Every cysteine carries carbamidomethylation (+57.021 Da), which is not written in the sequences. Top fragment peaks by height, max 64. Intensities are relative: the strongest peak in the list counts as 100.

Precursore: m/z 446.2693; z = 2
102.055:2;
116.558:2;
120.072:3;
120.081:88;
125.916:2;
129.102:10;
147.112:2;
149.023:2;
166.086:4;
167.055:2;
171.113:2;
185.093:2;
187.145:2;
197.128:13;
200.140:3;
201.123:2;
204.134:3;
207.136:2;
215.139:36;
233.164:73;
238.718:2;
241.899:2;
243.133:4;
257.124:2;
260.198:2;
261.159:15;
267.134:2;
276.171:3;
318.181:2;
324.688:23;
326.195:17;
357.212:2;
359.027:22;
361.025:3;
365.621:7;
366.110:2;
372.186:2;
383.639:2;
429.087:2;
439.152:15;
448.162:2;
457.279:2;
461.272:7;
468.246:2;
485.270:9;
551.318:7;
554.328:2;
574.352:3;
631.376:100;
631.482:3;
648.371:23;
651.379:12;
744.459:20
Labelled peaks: 147.112 (y1 +K) | 260.198 (y2 +I) | 461.272 (y4 +SN) | 574.352 (y5 +L) | 631.376 (y6 +G) | 744.459 (y7 +L) | 261.159 (b2 +FL) | 318.181 (b3 +G) | 129.102 (y1-H2O) | 357.212 (y3-NH3) | 233.164 (a2) | 171.113 (internal-LG) | 201.123 (internal-LS) | 372.186 (internal-GLSN) | 120.081 (imm. F)
Plausible peptides:
#1 FLGLSNIK (99%)
Modified residues: none
Molecular formula: C42H70N10O11
Calculated monoisotopic mass: 890.5226 Da
Protein's organism: Homo sapiens
Neutral mass: 890.524 Da
Peptide ends: one end was not made by the enzyme
Residues the ladder does not order: S5-N6

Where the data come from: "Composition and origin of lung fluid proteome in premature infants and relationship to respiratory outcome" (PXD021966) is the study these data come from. organism=Homo sapiens. Sample conditions: material: tracheal aspirate; clinical group: intubated premature infant with lung injury. Protein digestion was performed with trypsin. Measured on Q Exactive (HCD).